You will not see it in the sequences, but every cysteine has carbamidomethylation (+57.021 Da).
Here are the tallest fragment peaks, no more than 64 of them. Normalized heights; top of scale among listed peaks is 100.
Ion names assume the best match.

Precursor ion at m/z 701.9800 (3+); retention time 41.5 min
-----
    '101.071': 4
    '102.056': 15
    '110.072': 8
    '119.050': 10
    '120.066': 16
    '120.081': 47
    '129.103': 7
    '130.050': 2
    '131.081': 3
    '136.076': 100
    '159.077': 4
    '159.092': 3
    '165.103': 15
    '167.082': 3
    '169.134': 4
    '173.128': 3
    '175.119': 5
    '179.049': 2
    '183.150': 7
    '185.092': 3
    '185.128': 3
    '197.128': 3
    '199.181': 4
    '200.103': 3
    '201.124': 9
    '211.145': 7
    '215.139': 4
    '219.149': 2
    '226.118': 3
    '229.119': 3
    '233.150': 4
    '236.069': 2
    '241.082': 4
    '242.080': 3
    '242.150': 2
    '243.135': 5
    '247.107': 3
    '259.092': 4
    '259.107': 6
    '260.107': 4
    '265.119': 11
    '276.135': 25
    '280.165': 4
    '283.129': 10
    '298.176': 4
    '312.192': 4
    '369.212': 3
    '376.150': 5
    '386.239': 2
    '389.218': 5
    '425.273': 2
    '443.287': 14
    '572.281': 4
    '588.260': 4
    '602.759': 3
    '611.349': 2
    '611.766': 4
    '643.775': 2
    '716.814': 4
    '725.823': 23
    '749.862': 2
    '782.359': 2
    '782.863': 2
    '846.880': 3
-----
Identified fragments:
120.066 → y1
283.129 → y2
276.135 → b2
389.218 → b3
611.766 → b11++
725.823 → b13++
782.359 → b14++
846.880 → b15++
102.056 → y1-H2O
265.119 → y2-H2O
259.107 → b2-NH3
602.759 → b11-H2O++
716.814 → b13-H2O++
173.128 → SL-CO internal
185.128 → LA internal
201.124 → SL internal
215.139 → LE-CO internal
229.119 → LD internal
241.082 → EE-H2O internal
242.150 → QL internal
243.135 → LE internal
259.092 → EE internal
101.071 → immonium Q
110.072 → immonium H
120.081 → immonium F
136.076 → immonium Y
782.863 → b14++ isotope
Top hit: FQLADHNHDGSLDLEEYT
Probability correct: 90%
PTMs: none
Elemental formula: C91H130N24O34
Monoisotopic mass: 2102.9181 Da
Precursor error: +0.0 ppm
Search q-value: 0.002
Taxon: Macrostomum lignano
Observed mass: 2102.918 Da

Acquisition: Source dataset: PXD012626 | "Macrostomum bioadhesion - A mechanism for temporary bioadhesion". Organism(s): Macrostomum lignano. Recorded for this sample: strain: DV1. Enzymatic digestion was performed using trypsin. Spectra were recorded on Q Exactive using HCD fragmentation.